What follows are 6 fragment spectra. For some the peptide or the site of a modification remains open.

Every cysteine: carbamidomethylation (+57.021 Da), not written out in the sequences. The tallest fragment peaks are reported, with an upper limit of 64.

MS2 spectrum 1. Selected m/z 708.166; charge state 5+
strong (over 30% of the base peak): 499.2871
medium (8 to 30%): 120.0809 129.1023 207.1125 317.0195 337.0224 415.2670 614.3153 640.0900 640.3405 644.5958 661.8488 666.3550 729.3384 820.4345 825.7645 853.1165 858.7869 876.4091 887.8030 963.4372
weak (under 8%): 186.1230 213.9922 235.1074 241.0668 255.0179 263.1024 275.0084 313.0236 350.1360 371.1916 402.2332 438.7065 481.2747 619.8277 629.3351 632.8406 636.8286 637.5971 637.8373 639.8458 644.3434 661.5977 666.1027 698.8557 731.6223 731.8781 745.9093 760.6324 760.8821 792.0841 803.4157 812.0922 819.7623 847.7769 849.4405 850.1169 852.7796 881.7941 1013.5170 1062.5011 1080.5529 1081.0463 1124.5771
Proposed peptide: KTGKPMINLYTDKDTGKPKGEATVSFDDPPSAK
How sure: 0.90
Peak annotations:
402.2332  y4
499.2871  y5
614.3153  y6
729.3384  y7
876.4091  y8
438.7065  y8(2+)
963.4372  y9
1062.5011  y10
415.2670  b4
745.9093  b13(2+)
803.4157  b14(2+)
792.0841  b22(3+)
825.7645  b23(3+)
858.7869  b24(3+)
887.8030  b25(3+)
1013.5170  b28(3+)
129.1023  y1-H2O
481.2747  y5-H2O
186.1230  internal GK
207.1125  internal SF-CO
235.1074  internal SF
263.1024  internal FD
350.1360  internal SFD
120.0809  imm(F)

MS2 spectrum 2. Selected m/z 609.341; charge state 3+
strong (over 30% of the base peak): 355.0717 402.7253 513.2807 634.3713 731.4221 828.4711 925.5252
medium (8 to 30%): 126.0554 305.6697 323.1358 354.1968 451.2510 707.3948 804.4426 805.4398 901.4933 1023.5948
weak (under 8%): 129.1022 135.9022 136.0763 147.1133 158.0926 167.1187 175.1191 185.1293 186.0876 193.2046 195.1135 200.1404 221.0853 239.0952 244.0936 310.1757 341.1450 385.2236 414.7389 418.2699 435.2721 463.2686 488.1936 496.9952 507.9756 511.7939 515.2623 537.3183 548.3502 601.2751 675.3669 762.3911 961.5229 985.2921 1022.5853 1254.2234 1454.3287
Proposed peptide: RIDQPPPPPPPPPPAPR
How sure: 0.99
Peak annotations:
175.1191  y1
537.3183  y5
634.3713  y6
731.4221  y7
828.4711  y8
414.7389  y8(2+)
925.5252  y9
463.2686  y9(2+)
1022.5853  y10
511.7939  y10(2+)
385.2236  b3
513.2807  b4
305.6697  b5(2+)
707.3948  b6
354.1968  b6(2+)
804.4426  b7
402.7253  b7(2+)
901.4933  b8
451.2510  b8(2+)
158.0926  y1-NH3
167.1187  internal PP-CO
195.1135  internal PP
244.0936  internal DQ
341.1450  internal DQP

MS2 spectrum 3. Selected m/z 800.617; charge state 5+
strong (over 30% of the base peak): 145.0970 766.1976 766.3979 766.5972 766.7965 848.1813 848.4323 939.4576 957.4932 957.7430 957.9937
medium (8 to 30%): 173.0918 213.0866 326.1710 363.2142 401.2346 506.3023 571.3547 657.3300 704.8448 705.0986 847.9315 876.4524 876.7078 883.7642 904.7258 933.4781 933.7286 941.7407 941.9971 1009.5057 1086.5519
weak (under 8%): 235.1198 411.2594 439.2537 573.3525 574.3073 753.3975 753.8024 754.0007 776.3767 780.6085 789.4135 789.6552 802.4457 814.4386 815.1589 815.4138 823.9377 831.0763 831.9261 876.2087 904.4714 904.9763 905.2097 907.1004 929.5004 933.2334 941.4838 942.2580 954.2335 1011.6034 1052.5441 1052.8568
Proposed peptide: TAPDLLPHKPLPASAYIEDGRFDLSM[Oxidation]PHVQDPSLVR
How sure: 0.90
Peak annotations:
571.3547  y5
814.4386  y7
574.3073  y10(2+)
657.3300  y17(3+)
776.3767  y20(3+)
907.1004  y24(3+)
939.4576  y25(3+)
1009.5057  y27(3+)
766.1976  y34(5+)
173.0918  b2
145.0970  a2
766.3979  y34(5+) M+1
766.5972  y34(5+) M+2
766.7965  y34(5+) M+3

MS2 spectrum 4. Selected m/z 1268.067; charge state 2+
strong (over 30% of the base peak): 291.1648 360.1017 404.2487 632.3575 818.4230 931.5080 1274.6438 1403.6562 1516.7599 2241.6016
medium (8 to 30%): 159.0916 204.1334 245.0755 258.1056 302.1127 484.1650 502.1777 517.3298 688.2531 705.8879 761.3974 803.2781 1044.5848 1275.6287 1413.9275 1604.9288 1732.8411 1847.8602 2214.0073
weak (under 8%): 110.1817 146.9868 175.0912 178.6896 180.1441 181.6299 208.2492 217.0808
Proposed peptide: AADEDWDSELEDDLLGEDLLSGK
How sure: 0.99
Peak annotations:
204.1334  y2
291.1648  y3
404.2487  y4
517.3298  y5
632.3575  y6
761.3974  y7
818.4230  y8
931.5080  y9
1044.5848  y10
1274.6438  y12
1516.7599  y14
1732.8411  y16
1847.8602  y17
258.1056  b3
502.1777  b5
688.2531  b6
803.2781  b7
484.1650  b5-H2O
217.0808  internal SE
245.0755  internal DE
302.1127  internal DW
360.1017  internal DED
159.0916  imm(W)

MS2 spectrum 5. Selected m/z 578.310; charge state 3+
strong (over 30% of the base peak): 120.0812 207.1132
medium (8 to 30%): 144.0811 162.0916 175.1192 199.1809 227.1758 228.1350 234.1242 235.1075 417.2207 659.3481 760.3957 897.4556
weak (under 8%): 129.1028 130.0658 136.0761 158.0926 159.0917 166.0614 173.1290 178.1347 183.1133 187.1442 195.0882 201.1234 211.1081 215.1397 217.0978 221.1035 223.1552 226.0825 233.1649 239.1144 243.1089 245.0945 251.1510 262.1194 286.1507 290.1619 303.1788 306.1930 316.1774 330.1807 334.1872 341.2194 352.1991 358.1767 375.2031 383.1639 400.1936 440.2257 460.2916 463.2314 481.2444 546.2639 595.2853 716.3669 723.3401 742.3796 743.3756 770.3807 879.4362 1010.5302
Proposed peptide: SFLINFIHTLENQR picked at isotope +1
How sure: 0.70
Next best: SFLIN[Deamidated]FIHTLENQR, 0.20
Peak annotations (best match):
175.1192  y1
303.1788  y2
417.2207  y3
546.2639  y4
659.3481  y5
330.1807  y5(2+)
760.3957  y6
897.4556  y7
1010.5302  y8
235.1075  b2
158.0926  y1-NH3
286.1507  y2-NH3
400.1936  y3-NH3
742.3796  y6-H2O
743.3756  y6-NH3
879.4362  y7-H2O
440.2257  y7-H2O(2+)
217.0978  b2-H2O
207.1132  a2
187.1442  internal TL-CO
199.1809  internal LI-CO
215.1397  internal TL
221.1035  internal HT-H2O
223.1552  internal IH-CO
227.1758  internal LI
228.1350  internal IN
234.1242  internal NF-CO
239.1144  internal HT
243.1089  internal NQ
251.1510  internal IH
262.1194  internal NF
334.1872  internal IHT-H2O
341.2194  internal LIN
352.1991  internal IHT
375.2031  internal INF
481.2444  internal HTLE
120.0812  imm(F)

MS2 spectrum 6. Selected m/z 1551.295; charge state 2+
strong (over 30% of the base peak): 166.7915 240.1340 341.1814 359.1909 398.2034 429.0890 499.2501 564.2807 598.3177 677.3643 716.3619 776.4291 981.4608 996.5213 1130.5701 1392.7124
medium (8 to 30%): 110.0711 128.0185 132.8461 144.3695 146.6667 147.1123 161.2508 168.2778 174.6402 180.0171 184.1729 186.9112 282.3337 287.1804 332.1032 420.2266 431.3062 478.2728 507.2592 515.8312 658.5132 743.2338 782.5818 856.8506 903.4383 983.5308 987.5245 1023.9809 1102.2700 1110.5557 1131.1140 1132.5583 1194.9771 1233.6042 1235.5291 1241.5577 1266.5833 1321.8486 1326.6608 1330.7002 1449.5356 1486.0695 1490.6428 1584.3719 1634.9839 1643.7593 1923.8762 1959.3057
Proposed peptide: [Carbamyl]-TLTGTVIDSGDGVTHVIPVAEGYVIGSCIK
How sure: 0.90
Peak annotations:
147.1123  y1
420.2266  y3
507.2592  y4
564.2807  y5
677.3643  y6
776.4291  y7
996.5213  y9
1392.7124  y13
359.1909  b3
240.1340  b2-H2O
341.1814  b3-H2O
398.2034  b4-H2O
499.2501  b5-H2O
598.3177  b6-H2O
110.0711  imm(H)

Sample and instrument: Source species: Homo sapiens. Proteolysis: trypsin. Fragmented using HCD.